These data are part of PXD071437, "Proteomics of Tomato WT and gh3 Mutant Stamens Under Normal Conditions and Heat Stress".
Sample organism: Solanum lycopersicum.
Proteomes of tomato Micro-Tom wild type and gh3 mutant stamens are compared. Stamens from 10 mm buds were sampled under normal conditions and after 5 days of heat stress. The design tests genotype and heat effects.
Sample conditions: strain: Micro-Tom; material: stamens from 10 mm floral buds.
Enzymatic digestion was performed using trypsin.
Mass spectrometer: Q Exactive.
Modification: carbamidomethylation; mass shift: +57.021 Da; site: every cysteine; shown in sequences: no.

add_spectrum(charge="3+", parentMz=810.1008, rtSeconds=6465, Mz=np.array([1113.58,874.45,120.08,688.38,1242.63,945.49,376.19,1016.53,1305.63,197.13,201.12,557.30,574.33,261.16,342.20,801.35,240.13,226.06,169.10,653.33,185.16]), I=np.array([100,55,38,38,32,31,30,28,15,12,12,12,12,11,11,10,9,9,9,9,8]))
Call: FLDLLPSTSLVEPAAWNAQLSR [90%]
PTMs: none
Precursor mass error: +0.3 ppm
Backbone bonds with an ion: 9 of 21
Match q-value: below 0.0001
Neutral mass: 2427.281 Da
Order not fixed by the main ion series: F1-L2, L4-V11, A18-R22
Explained peaks:
- 120.08: Imm-F
- 169.10: internal PA
- 201.12: internal SL
- 240.13: internal PAA
- 261.16: b2
- 342.20: internal LDL
- 376.19: b3
- 557.30: y10++
- 574.33: y5
- 688.38: y6
- 874.45: y7
- 945.49: y8
- 1016.53: y9
- 1113.58: y10
- 1242.63: y11